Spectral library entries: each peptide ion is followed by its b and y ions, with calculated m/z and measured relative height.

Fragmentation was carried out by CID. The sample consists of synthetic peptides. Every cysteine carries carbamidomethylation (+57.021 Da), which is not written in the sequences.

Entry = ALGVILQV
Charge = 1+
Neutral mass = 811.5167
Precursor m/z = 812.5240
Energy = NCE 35
Peak;peak_mz;norm. int.;Ion
1;242.150;40;b3
2;246.145;30;y2
3;341.218;240;b4
4;359.229;90;y3
5;454.302;709;b5
6;472.313;140;y4
7;567.386;889;b6
8;571.381;20;y5
9;628.403;80;y6
10;695.445;999;b7

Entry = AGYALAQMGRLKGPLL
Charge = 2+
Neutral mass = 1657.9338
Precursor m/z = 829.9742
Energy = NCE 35
Peak;peak_mz;norm. int.;Ion
1;292.129;40;b3
2;342.239;70;y3
3;363.166;50;b4
4;399.260;170;y4
5;427.285;10;y8²⁺
6;476.250;70;b5
7;492.805;20;y9²⁺
8;510.258;90;b10²⁺
9;527.355;140;y5
10;547.287;80;b6
11;556.834;50;y10²⁺
12;566.800;60;b11²⁺
13;592.353;60;y11²⁺
14;630.848;170;b12²⁺
15;640.439;110;y6
16;648.895;100;y12²⁺
17;659.358;150;b13²⁺
18;675.346;80;b7
19;684.413;130;y13²⁺
20;707.885;170;b14²⁺
21;764.427;999;b15²⁺
22;765.945;190;y14²⁺
23;794.456;180;y15²⁺
24;796.540;170;y7
25;806.387;210;b8
26;853.562;310;y8
27;863.408;30;b9
28;984.602;190;y9
29;1019.509;180;b10
30;1112.661;220;y10
31;1132.593;180;b11
32;1183.698;230;y11
33;1260.688;799;b12
34;1296.782;60;y12
35;1317.710;130;b13

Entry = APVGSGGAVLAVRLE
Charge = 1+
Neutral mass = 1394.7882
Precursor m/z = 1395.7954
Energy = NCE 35
Peak;peak_mz;norm. int.;Ion
1;469.241;20;b6
2;516.314;20;y4
3;526.262;30;b7
4;587.351;40;y5
5;597.299;70;b8
6;696.367;100;b9
7;700.435;70;y6
8;799.504;50;y7
9;809.452;140;b10
10;870.541;70;y8
11;880.489;120;b11
12;927.562;120;y9
13;979.557;130;b12
14;984.584;190;y10
15;1071.616;130;y11
16;1128.637;400;y12
17;1135.658;999;b13
18;1227.706;559;y13
19;1248.742;569;b14
20;1324.758;70;y14

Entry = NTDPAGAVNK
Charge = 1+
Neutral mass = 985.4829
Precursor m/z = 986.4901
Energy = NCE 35
Peak;peak_mz;norm. int.;Ion
1;360.224;30;y3
2;431.261;20;y4
3;488.283;40;y5
4;627.273;90;b7
5;656.373;999;y7
6;726.342;180;b8
7;771.400;60;y8
8;840.385;40;b9
9;872.447;20;y9

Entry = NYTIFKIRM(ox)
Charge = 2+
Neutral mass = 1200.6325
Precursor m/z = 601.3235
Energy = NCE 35
Peak;peak_mz;norm. int.;Ion
1;278.114;360;b2
2;322.154;170;y2
3;355.705;80;y5²⁺
4;379.161;210;b3
5;412.247;40;y6²⁺
6;435.238;370;y3
7;462.770;719;y7²⁺
8;492.245;50;b4
9;518.801;549;b8²⁺
10;544.302;250;y8²⁺
11;563.333;380;y4
12;639.314;50;b5
13;710.402;999;y5
14;767.409;20;b6
15;823.486;500;y6
16;880.493;130;b7
17;924.534;460;y7
18;1036.594;70;b8

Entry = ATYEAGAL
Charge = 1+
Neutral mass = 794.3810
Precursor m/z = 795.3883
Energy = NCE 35
Peak;peak_mz;norm. int.;Ion
1;331.198;20;y4
2;460.240;40;y5
3;465.198;110;b4
4;536.235;120;b5
5;593.257;150;b6
6;623.304;60;y6
7;664.294;999;b7

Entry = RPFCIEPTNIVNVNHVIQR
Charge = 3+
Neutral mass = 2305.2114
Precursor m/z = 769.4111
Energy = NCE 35
Peak;peak_mz;norm. int.;Ion
1;254.161;51;b2
2;303.178;77;y2
3;326.698;38;y5²⁺
4;383.720;141;y6²⁺
5;401.230;26;b3
6;402.197;38;b6²⁺
7;416.262;256;y3
8;433.254;51;y7²⁺
9;450.723;38;b7²⁺
10;490.275;192;y8²⁺
11;501.247;90;b8²⁺
12;515.330;371;y4
13;539.809;218;y9²⁺
14;558.269;448;b9²⁺
15;561.260;51;b4
16;596.352;141;y10²⁺
17;614.811;448;b10²⁺
18;652.389;487;y5
19;653.373;333;y11²⁺
20;664.345;410;b11²⁺
21;674.344;205;b5
22;703.897;230;y12²⁺
23;721.366;218;b12²⁺
24;752.423;833;y13²⁺
25;766.432;38;y6
26;803.387;756;b6
27;816.944;102;y14²⁺
28;827.922;51;b14²⁺
29;865.500;423;y7
30;873.487;64;y15²⁺
31;896.452;307;b15²⁺
32;900.440;77;b7
33;945.986;218;b16²⁺
34;953.502;51;y16²⁺
35;979.543;999;y8
36;1001.487;128;b8
37;1002.528;384;b17²⁺
38;1027.036;90;y17²⁺
39;1066.557;307;b18²⁺
40;1075.562;205;y18²⁺
41;1078.612;551;y9
42;1115.530;487;b9
43;1191.696;51;y10
44;1228.614;256;b10
45;1327.683;128;b11
46;1441.726;64;b12
47;1540.794;38;b13
48;1654.837;38;b14